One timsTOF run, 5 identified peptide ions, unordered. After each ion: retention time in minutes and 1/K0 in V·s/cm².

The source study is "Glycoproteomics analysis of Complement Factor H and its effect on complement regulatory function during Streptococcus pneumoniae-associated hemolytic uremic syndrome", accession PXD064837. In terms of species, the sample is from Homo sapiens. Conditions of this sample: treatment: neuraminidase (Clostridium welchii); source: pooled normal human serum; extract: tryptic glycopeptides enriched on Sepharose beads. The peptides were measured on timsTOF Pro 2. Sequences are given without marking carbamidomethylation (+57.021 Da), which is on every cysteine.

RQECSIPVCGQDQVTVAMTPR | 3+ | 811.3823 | 12.3 min | 0.940
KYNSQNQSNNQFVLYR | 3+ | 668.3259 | 11.5 min | 0.863
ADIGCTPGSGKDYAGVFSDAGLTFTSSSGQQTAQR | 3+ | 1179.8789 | 15.5 min | 1.116
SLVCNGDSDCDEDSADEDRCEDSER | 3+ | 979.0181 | 7.2 min | 0.958
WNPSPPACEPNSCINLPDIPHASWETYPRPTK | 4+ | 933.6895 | 16.0 min | 0.964